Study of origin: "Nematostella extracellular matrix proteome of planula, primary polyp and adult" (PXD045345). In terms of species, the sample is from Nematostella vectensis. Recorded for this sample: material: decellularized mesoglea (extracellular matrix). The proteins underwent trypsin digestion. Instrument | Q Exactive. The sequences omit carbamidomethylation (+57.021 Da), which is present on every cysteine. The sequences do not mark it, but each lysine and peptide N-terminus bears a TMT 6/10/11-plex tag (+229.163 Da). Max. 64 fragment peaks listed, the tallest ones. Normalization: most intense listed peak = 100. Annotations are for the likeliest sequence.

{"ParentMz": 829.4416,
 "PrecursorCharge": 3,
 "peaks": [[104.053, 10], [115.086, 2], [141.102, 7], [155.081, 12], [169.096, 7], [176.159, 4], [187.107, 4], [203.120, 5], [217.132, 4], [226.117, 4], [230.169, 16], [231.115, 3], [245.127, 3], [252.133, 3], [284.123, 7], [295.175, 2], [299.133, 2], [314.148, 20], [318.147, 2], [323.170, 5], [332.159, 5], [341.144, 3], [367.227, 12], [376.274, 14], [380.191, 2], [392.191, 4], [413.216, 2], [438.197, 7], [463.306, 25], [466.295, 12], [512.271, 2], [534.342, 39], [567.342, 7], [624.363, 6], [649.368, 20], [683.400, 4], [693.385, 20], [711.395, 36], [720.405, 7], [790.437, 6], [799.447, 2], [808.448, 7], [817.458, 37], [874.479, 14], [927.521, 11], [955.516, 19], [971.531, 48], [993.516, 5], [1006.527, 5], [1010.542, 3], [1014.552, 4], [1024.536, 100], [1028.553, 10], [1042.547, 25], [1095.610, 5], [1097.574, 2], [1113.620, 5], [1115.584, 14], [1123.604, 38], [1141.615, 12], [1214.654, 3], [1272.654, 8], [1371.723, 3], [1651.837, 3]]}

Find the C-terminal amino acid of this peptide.
Lysine, i.e. K.

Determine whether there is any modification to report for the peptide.
No modifications to list.

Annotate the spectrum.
{"104.053": "immonium M", "141.102": "internal PA-CO", "155.081": "internal GP", "169.096": "internal PA", "187.107": "internal SV", "203.120": "internal VM-CO", "217.132": "internal PF-CO", "226.117": "internal GPA", "230.169": "intact tag", "231.115": "internal VM", "245.127": "internal PF", "252.133": "internal PGP", "284.123": "internal PAD", "299.133": "internal SGPG", "314.148": "internal SPF-H2O", "318.147": "internal SVM", "323.170": "internal PGPA", "332.159": "internal SPF", "341.144": "internal GPAD", "367.227": "b1", "376.274": "y1", "438.197": "internal PGPAD", "463.306": "y2", "466.295": "b2", "534.342": "y3", "567.342": "b3", "624.363": "b4", "649.368": "y4", "683.400": "a5", "693.385": "b5-H2O", "711.395": "b5", "720.405": "y5", "790.437": "b6-H2O", "799.447": "y6-H2O", "808.448": "b6", "817.458": "y6", "874.479": "y7", "927.521": "a7", "955.516": "b7", "971.531": "y8", "1010.542": "y9-H2O", "1014.552": "a8", "1024.536": "b8-H2O", "1028.553": "y9", "1042.547": "b8", "1097.574": "y10-H2O", "1113.620": "a9", "1115.584": "y10", "1123.604": "b9-H2O", "1141.615": "b9", "1214.654": "y11", "1272.654": "b10", "1371.723": "b11", "1651.837": "b15-H2O"}

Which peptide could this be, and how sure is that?
HVTGSPFSVMVSGPGPADASK [0.99]